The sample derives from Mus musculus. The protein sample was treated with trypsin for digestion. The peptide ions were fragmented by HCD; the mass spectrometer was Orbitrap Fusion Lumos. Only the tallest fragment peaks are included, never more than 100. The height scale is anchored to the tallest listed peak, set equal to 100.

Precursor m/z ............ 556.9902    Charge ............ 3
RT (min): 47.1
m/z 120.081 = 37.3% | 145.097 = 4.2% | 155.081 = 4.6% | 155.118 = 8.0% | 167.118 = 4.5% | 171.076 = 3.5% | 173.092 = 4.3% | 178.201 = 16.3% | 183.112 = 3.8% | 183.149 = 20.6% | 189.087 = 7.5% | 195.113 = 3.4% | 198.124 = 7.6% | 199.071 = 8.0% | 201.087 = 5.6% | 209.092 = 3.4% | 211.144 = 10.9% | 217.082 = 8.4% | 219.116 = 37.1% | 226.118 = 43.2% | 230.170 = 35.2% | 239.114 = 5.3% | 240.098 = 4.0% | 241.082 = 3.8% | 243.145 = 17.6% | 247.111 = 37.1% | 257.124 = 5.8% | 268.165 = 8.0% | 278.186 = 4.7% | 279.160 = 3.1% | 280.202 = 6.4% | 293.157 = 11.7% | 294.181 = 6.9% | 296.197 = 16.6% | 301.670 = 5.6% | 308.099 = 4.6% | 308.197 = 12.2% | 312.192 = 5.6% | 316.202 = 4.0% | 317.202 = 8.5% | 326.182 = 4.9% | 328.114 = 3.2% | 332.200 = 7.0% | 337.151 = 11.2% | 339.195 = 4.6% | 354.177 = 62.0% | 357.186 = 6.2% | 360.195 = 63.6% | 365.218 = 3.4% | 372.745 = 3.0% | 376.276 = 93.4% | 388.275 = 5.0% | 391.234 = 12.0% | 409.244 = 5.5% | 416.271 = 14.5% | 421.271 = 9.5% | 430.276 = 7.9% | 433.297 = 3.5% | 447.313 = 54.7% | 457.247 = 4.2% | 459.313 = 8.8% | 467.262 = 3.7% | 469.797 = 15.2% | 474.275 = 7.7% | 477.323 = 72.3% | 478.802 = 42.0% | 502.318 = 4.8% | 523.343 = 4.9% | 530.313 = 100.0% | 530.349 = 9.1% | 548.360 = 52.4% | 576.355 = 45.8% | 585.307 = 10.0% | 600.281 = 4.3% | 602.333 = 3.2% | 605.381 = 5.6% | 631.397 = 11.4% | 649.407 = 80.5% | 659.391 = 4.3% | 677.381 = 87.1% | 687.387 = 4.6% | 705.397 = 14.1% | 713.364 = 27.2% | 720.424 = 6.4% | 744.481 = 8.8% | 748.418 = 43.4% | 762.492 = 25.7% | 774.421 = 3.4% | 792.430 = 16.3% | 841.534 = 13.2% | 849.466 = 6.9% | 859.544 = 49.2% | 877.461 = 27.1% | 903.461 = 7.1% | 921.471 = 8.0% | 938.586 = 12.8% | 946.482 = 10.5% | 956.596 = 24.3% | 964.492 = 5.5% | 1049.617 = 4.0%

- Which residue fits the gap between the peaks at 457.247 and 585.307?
  Here the gap is 128.060, a match for glutamine (Q) with its residue mass of 128.059.

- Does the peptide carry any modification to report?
  Yes, the peptide carries oxidation on M1 and a TMT 6/10/11-plex tag on K13.

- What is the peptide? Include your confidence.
  M(+15.99)VIPQQPPLTATK(+229.16)
P(correct): 99%

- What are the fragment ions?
  y1 376.28; y4 649.41; y2 477.32; b3 360.20; int PQQ 354.18; y3 548.36; y6 859.54; int PQ 226.12; y7++ 478.80; b2 247.11; a2 219.12; tag ion 230.17; b6 713.36; y5 762.49; y7 956.60; int IP-CO 183.15; b3-CH4SO 296.20; y7-H2O++ 469.80; y6-H2O 841.53; y7-H2O 938.59; int PPL 308.20; y4-H2O 631.40; int IP 211.14; b5 585.31; y6-H2O++ 421.27; y3-H2O 530.35; y2-H2O 459.31; y5-H2O 744.48; y6++ 430.28; int PQ-CO 198.12; a3 332.20; int PLT-H2O 294.18; int QQ 257.12; int PLT 312.19; int PPLT 409.24; int TA-H2O 155.08; int PP-CO 167.12; int TA 173.09; b4 457.25; int TA-CO 145.10; y4-H2O++ 316.20; b2-CH4SO 183.11; int IPQQ 467.26; int PP 195.11; y5-H2O++ 372.75

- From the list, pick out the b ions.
  b2, b3, b4, b5 and b6.